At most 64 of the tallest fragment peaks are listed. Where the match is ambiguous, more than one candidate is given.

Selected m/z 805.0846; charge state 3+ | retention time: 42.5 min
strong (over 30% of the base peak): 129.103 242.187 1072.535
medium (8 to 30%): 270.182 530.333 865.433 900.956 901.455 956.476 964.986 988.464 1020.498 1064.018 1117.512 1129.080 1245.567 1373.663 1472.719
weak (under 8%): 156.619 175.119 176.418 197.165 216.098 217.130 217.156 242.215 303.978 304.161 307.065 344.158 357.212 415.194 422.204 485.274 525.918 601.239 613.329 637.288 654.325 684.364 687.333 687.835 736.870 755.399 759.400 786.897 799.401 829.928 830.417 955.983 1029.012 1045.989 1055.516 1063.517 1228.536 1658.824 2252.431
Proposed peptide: (+57.02)-VLSQQAASVVKQEGGDNDLIER
How sure: likely, 75%
Also possible: none
Marked peaks:
| m/z | ion |
|---|---|
| 242.187 | a2 |
| 129.103 | a1 |
| 1072.535 | y20(2+) |
| 270.182 | b2 |
| 1129.080 | y21(2+) |
| 901.455 | y17(2+)+i |
| 988.464 | y9 |
| 1117.512 | y10 |
| 1373.663 | y12 |
| 530.333 | y4 |
| 1245.567 | y11 |
| 865.433 | y16(2+) |
| 956.476 | y18-17(2+) |
| 964.986 | y18(2+) |
| 1064.018 | y20-17(2+) |
| 900.956 | y17(2+) |
| 1020.498 | y19-17(2+) |
| 1472.719 | y13 |
| 759.400 | y6 |
| 175.119 | y1 |
| 357.212 | b3 |
| 344.158 | SQQ internal |
| 687.835 | y12(2+)+i |
| 687.333 | y12(2+) |
| 736.870 | y13(2+) |
| 216.098 | SQ internal |
| 1228.536 | y11-17 |
| 613.329 | b5 |
| 1658.824 | y15 |
| 415.194 | SQQA internal |
| 1063.517 | y20-18(2+) |
| 304.161 | y2 |
| 829.928 | y15(2+) |
| 755.399 | b7 |
| 684.364 | b6 |
| 955.983 | y18-18(2+) |
| 1029.012 | y19(2+) |
| 485.274 | b4 |
| 799.401 | precursor-17(3+) |

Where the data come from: The sample under study is from Homo sapiens. The proteins had been digested by trypsin. Recorded with HCD fragmentation (instrument: Q Exactive).